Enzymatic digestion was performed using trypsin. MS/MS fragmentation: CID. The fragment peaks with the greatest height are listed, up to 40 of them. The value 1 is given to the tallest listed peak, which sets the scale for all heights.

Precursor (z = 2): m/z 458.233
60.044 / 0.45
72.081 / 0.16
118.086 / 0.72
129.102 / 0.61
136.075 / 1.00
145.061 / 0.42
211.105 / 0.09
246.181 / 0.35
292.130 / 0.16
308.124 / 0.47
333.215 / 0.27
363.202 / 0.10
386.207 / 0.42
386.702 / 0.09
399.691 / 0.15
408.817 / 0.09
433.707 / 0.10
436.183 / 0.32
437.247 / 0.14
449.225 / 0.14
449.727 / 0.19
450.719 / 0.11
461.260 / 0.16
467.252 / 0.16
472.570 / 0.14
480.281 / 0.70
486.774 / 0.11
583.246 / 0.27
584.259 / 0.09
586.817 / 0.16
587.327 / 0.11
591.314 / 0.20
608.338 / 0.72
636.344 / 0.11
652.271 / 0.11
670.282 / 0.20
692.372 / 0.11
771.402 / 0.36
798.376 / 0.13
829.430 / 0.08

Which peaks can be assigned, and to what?
ion	m/z
a1	60.044
imm(V)	72.081
y1	118.086
imm(Y)	136.075
b2	145.061
y2	246.181
YQ internal	292.130
b3	308.124
y3	333.215
FSK internal	363.202
y6^2+	386.207
b7^2+	399.691
b4	436.183
prec-H2O^2+	449.225
y4	480.281
b5	583.246
y5-NH3	591.314
y5	608.338
b6-H2O	652.271
b6	670.282
y6	771.402
b7	798.376

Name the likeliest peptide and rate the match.
SGYQFSKV 99%

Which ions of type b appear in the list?
b2, b3, b4, b5, b6 and b7.

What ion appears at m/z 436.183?
The peak at m/z 436.183 belongs to b4, i.e. the first 4 residues (SGYQ), charge 1+.

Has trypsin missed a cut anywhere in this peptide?
The number of missed sites is 1: after K7.